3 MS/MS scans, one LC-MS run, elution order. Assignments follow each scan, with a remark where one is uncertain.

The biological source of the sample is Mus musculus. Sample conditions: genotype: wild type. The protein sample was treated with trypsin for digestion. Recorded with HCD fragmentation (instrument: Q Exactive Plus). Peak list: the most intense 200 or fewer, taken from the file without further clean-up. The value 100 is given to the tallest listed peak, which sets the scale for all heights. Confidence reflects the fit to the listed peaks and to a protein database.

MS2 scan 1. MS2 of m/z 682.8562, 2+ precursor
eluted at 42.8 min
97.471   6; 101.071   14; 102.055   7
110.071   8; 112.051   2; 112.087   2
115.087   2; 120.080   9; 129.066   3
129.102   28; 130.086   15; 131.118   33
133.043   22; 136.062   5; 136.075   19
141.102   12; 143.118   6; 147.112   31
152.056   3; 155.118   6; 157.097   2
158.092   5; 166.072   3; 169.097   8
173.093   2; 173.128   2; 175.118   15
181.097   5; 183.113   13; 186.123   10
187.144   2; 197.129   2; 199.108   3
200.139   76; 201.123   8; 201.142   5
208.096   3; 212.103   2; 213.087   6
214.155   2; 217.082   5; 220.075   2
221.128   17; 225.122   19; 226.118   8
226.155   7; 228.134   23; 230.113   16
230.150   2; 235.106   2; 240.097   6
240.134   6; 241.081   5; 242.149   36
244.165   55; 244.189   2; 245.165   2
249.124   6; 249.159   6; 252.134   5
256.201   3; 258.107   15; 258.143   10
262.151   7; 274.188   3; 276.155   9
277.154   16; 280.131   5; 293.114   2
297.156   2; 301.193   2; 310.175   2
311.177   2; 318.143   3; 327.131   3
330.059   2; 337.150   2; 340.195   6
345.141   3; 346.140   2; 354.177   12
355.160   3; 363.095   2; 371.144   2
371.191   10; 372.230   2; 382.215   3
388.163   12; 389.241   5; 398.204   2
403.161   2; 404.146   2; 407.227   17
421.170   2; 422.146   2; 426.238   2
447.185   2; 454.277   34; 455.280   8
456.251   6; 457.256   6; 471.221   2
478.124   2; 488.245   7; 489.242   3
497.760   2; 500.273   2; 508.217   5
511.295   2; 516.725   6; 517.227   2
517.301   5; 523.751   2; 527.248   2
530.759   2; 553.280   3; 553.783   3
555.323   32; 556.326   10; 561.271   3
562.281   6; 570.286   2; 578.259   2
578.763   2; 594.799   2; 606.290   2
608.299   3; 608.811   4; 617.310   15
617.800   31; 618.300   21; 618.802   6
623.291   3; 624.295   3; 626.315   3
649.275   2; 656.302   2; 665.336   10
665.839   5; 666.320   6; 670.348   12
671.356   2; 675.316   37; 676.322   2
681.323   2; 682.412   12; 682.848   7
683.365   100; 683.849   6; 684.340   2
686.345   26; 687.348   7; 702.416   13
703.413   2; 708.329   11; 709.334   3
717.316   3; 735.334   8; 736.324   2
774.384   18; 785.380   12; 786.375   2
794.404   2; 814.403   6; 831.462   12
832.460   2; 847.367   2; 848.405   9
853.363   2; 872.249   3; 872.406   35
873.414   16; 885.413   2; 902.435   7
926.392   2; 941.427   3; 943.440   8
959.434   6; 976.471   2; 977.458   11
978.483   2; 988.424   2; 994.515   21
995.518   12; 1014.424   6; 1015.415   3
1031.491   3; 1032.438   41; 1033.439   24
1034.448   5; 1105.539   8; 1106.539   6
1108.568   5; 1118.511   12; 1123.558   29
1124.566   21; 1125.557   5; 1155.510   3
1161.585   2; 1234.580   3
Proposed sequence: IQEYEK[Carbamidomethyl]QLEK (moderate)
Explained peaks:
242.149,b2+
617.800,y9-NH3++
147.112,y1+
1123.558,y8+
129.102,y1-H2O+
618.300,y9-NH3++ 13C
1124.566,y8+ 13C
994.515,y7+
225.122,b2-NH3+
136.075,imm(Y)
407.227,y6-H2O++
617.310,y9-H2O++
130.086,y1-NH3+
101.071,imm(Q)
702.416,y5+
831.462,y6+
995.518,y7+ 13C
371.191,b3+
258.143,y2-H2O+
276.155,y2+
848.405,b6+
1105.539,y8-H2O+
102.055,imm(E)
1106.539,y8-H2O+ 13C
959.434,b7-NH3+
562.281,y8++
618.802,y9-NH3++ 13C2
389.241,y3+
517.301,y4+
553.280,y8-H2O++
553.783,y8-H2O++ 13C
1234.580,y9-NH3+
626.315,y9++
489.242,y7-NH3++
606.290,YEK[Carbamidomethyl]Q internal
214.155,a2+
703.413,y5+ 13C
976.471,b7+
500.273,y4-NH3+
497.760,y7++
832.460,y6+ 13C
403.161,QEY-H2O internal
421.170,QEY internal

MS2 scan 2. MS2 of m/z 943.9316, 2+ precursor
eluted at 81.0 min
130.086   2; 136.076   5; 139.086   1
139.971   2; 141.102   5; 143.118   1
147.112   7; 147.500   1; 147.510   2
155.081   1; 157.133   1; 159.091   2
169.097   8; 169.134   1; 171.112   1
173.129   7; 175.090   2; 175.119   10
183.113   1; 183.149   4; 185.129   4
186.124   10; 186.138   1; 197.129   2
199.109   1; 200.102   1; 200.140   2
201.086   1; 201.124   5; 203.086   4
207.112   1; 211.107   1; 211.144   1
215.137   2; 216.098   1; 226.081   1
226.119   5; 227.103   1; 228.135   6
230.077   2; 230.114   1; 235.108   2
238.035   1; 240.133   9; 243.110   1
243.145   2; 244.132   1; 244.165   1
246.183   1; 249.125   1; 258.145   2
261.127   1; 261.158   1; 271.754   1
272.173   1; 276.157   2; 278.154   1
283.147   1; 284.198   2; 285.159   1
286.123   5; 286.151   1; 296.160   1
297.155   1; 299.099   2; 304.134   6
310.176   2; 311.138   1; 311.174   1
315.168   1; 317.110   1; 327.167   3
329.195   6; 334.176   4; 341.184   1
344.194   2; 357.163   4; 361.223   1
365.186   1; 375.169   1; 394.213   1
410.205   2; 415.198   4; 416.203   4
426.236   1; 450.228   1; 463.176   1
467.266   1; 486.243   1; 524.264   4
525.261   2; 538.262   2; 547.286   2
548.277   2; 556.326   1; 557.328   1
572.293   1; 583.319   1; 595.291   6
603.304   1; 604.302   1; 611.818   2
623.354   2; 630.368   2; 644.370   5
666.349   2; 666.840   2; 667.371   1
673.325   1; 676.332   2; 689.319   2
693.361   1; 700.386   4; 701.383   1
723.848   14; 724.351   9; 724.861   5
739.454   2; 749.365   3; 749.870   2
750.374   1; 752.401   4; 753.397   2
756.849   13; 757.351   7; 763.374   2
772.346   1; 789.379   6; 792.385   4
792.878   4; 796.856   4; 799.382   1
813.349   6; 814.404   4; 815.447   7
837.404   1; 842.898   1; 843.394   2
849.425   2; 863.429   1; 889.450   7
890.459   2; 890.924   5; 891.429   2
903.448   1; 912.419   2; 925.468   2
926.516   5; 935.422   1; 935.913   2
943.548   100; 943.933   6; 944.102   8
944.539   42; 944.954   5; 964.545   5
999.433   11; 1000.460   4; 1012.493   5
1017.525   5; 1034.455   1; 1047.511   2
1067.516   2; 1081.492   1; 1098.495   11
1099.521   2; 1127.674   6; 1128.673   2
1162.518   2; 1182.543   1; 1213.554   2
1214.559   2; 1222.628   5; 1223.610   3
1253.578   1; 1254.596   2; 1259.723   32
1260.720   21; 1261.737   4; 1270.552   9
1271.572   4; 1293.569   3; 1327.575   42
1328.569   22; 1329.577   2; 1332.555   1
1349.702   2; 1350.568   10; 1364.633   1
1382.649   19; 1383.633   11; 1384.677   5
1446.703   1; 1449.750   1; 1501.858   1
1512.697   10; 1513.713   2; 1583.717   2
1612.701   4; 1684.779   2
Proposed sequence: AMTAK[Carbamidomethyl]GGDVSVC[Carbamidomethyl]EWYR (high)
Calculated mass: 1885.8451 Da | Precursor mass error: +1.9 ppm | Bonds covered: 12 of 15 | Species: Mus musculus
Explained peaks:
1327.575,y11+
1328.569,y11+ 13C
756.849,y12++
1098.495,y8+
999.433,y7+
175.119,y1+
1512.697,y12+
1270.552,y10+
757.351,y12++ 13C
943.933,precursor++
304.134,b3+
813.349,y5+
136.076,imm(Y)
286.123,b3-H2O+
524.264,y3+
357.163,b4-H2O+
792.385,y13++
203.086,b2+
415.198,K[Carbamidomethyl]GGD internal
230.077,GGD internal
1329.577,y11+ 13C2
159.091,imm(W)
1684.779,y14+
1213.554,y9+
843.394,y14++ 13C
912.419,y6+
175.090,a2+
1214.559,y9+ 13C
1583.717,y13+
772.346,b8-NH3+
935.422,precursor-NH3++
842.898,y14++
1081.492,y8-NH3+
375.169,b4+

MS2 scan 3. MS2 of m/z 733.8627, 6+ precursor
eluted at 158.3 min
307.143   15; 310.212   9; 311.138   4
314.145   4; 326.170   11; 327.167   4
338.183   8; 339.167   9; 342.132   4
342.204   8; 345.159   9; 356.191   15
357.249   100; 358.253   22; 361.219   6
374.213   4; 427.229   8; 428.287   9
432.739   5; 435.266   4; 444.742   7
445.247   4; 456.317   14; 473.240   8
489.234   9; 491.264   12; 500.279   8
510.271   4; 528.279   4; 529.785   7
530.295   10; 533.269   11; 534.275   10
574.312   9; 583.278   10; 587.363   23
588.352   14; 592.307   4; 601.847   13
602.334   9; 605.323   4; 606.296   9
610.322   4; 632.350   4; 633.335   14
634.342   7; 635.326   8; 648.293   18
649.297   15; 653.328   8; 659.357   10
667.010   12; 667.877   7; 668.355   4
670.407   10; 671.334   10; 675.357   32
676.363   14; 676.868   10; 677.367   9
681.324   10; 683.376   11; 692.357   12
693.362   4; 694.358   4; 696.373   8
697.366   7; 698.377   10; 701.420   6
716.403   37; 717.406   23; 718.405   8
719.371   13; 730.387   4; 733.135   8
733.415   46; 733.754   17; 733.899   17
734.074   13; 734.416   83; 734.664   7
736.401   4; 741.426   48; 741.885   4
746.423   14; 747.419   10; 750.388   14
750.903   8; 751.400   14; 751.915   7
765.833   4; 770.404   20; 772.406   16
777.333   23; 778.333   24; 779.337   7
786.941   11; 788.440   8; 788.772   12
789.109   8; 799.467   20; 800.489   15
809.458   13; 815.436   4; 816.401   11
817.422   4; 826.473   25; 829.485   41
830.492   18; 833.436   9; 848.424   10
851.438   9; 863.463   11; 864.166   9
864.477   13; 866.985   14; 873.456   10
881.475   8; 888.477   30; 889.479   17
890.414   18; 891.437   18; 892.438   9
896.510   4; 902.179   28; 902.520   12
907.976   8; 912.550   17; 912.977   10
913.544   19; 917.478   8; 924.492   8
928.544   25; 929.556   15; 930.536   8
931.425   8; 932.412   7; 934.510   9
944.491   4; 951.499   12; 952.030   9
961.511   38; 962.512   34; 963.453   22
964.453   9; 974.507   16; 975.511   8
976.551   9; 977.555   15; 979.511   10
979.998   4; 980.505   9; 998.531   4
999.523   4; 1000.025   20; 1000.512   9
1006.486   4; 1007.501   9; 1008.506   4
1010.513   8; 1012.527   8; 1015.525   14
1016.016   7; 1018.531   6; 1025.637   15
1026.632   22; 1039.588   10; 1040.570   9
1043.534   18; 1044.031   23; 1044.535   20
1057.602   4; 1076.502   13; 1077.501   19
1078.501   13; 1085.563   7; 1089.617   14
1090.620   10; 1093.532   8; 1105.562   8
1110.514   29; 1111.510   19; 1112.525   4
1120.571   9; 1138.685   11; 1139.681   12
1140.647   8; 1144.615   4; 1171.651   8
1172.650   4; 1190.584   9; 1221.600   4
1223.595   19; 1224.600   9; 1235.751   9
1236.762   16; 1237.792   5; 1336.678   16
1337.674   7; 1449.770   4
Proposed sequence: LNQATVTSN[Deamidated]RPGLFYGQC[Carbamidomethyl]SEIC[Carbamidomethyl]GSNHSFMPIVLEMVPLK selected as M+2 (low); or LNQATVTSNRPGLFYGQC[Carbamidomethyl]SEIC[Carbamidomethyl]GSNHSFMPIVLEMVPLK selected as M+3 (very low); or LNQATVTSNRPGLFYGQC[Carbamidomethyl]SEIC[Carbamidomethyl]GSN[Deamidated]HSFMPIVLEMVPLK selected as M+2 (very low)
Explained peaks, assuming the first:
357.249,y3+
829.485,y7+
716.403,y6+
928.544,y8+
717.406,y6+ 13C
587.363,y5+
358.253,y3+ 13C
1223.595,y32+++
830.492,y7+ 13C
1336.678,b13-NH3+
356.191,b3+
751.400,b14++ 13C
456.317,y4+
1139.681,y10+ 13C
1138.685,y10+
683.376,PIVLEM internal
912.977,y16-NH3++
698.377,y6-H2O+
310.212,PIV internal
339.167,b3-NH3+
718.405,y6+ 13C2
750.903,b14++
338.183,b3-H2O+
500.279,a5+
473.240,VLEM internal
342.204,VLE internal
427.229,b4+
1337.674,b13-NH3+ 13C
668.355,b13-H2O++
528.279,b5+
610.322,b6-NH3+
592.307,b11++
510.271,b5-H2O+
314.145,NQA internal
815.436,b8+
741.885,b14-H2O++